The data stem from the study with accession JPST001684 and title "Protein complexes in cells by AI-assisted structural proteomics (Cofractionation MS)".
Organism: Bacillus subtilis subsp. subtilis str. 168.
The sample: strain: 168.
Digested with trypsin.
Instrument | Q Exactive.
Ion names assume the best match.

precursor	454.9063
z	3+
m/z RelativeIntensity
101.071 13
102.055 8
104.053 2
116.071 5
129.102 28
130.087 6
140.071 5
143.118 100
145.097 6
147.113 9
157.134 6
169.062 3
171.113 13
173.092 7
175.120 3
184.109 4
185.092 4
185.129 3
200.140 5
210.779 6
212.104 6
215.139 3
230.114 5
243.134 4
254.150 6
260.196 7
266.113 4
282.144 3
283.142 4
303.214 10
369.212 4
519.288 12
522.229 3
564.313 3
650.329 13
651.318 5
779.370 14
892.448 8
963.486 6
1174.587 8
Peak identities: y1 = 147.113, y2 = 303.214, y4 = 519.288, y5 = 650.329, y6 = 779.370, y7 = 892.448, y8 = 963.486, b2 = 171.113, y1-H2O = 129.102, y1-NH3 = 130.087, y10-H2O = 1174.587, b3-NH3 = 282.144, a2 = 143.118, internal TA-CO = 145.097, internal AL-CO = 157.134, internal TA = 173.092, internal AL = 185.129, internal QT-H2O = 212.104, internal LE-CO = 215.139, internal QT = 230.114, internal LE = 243.134, imm(Q) = 101.071, imm(E) = 102.055, imm(M) = 104.053
Sequence: GIQTALEMTDRK (confident)
Modifications: none | Chemical formula: C56H99N17O20S | Calculated monoisotopic mass: 1361.6973 Da | Explained intensity: 81% | Backbone bonds with an ion: 8 of 11 | Neutral mass: 1361.697 Da | Order taken from the database: G1-I2, Q3-T4, T9-D10